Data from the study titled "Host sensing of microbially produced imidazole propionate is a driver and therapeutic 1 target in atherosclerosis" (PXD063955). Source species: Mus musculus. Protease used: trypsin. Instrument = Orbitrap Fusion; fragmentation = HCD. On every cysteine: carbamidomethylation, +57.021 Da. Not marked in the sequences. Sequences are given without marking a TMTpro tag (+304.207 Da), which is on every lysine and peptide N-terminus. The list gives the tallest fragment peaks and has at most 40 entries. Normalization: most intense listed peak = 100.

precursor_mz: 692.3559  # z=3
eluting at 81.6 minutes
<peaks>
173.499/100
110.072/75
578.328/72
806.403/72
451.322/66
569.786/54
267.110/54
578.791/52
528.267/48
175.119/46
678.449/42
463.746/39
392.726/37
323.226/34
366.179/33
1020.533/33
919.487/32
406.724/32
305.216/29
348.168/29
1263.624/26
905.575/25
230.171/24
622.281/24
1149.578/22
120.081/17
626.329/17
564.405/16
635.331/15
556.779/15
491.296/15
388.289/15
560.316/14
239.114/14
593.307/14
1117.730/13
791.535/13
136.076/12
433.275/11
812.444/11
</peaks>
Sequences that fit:
1. WSPHNETILASSGTDR (99%)
Mods: only the fixed ones
Calculated mass: 2074.0404 Da
Mass error: +2.6 ppm
Bond coverage: 9 of 15
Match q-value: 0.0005
Measured neutral mass: 2074.046 Da
Termini: one end was not made by the enzyme
Order not fixed by the main ion series: P3-H4, L9-A10, S11-D15
Annotation: y1 = 175.119; y6 = 622.281; y8 = 806.403; y9 = 919.487; y10 = 1020.533; y11 = 1149.578; y12 = 1263.624; b1 = 491.296; b2 = 578.328; b4 = 812.444; b4²⁺ = 406.724; b5²⁺ = 463.746; b6²⁺ = 528.267; b7²⁺ = 578.791; b8²⁺ = 635.331; b2-H2O = 560.316; b7-H2O²⁺ = 569.786; b8-H2O²⁺ = 626.329; imm H = 110.072; whole tag = 305.216